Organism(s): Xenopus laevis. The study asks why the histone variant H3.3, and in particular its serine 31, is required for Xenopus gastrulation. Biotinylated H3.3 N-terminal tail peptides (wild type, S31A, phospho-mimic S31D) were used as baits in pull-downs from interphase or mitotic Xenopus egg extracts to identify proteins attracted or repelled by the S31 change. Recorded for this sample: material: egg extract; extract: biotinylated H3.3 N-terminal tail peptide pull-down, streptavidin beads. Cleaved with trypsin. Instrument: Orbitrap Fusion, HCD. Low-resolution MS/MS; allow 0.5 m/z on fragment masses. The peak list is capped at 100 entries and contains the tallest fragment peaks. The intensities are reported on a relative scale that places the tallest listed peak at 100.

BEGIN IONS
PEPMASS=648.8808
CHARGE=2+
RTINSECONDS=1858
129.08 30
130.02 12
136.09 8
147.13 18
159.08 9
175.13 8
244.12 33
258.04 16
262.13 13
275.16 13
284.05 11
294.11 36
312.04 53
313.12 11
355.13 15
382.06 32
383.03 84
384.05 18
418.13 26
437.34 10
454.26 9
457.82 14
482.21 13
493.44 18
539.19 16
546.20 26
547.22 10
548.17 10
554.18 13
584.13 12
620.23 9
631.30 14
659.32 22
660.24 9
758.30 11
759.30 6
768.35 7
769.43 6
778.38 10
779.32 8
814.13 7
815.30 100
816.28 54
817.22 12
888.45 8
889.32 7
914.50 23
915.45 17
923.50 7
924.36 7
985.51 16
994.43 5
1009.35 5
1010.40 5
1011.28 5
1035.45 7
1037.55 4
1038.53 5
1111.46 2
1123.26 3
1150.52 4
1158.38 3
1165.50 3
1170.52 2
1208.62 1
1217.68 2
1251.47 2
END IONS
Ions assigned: 147.13 y1+, 262.13 y2+, 418.13 y4+, 546.20 y5+, 659.32 y6+, 758.30 y7+, 815.30 y8+, 914.50 y9+, 457.82 y9++, 985.51 y10+, 493.44 y10++, 312.04 b3+, 383.03 b4+, 482.21 b5+, 539.19 b6+, 1035.45 b11+, 1150.52 b12+, 129.08 y1-H2O+, 294.11 b3-H2O+, 620.23 b7-H2O+, 284.05 a3+, 355.13 a4+, 454.26 a5+, 384.05 b4+ isotope, 547.22 y5+ isotope, 660.24 y6+ isotope, 759.30 y7+ isotope, 816.28 y8+ isotope
Proposed peptide: (-17.03)-QTVAVGVIKGVDK - confident, 99%
Precursor error: +1.7 ppm
Intensity explained: 66%
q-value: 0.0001
Observed mass: 1295.747 Da